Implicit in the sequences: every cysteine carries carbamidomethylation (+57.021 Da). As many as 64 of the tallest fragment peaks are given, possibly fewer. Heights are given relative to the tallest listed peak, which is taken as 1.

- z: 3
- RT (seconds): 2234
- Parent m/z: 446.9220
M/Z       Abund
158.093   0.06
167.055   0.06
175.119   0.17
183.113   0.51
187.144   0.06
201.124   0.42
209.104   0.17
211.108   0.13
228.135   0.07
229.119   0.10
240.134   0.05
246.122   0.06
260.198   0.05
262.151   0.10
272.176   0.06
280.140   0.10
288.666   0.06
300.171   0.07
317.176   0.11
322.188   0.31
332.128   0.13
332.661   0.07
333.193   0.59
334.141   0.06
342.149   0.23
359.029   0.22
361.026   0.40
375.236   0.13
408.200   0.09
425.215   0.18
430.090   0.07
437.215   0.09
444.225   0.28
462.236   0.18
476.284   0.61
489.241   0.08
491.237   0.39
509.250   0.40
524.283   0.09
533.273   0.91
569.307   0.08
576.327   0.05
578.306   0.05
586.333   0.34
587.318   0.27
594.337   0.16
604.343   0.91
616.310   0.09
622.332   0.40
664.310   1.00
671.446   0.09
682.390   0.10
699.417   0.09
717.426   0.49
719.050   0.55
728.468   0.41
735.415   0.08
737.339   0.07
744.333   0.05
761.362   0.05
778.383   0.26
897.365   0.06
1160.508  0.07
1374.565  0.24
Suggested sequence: AHAQTIIQTLSR, high, 99%
Modifications: none; Monoisotopic mass: 1337.7415 Da; Share of listed intensity explained: 36%; Bond coverage: 10 of 11; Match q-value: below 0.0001; Measured neutral mass: 1337.744 Da; Residues the ladder does not order: A1-H2
Explained peaks: 158.09 [y(1)-17], 175.12 [y(1)], 209.10 [b(2)], 246.12 [b(5)-18^2], 262.15 [y(2)], 280.14 [b(3)], 375.24 [y(3)], 408.20 [b(4)], 476.28 [y(4)], 491.24 [b(5)-18], 509.25 [b(5)], 586.33 [y(5)-18], 587.32 [y(5)-17], 594.34 [a(6)], 604.34 [y(5)], 622.33 [b(6)], 699.42 [y(6)-18], 717.43 [y(6)], 735.42 [b(7)]

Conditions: Digestion: trypsin. MS/MS acquired on Q Exactive.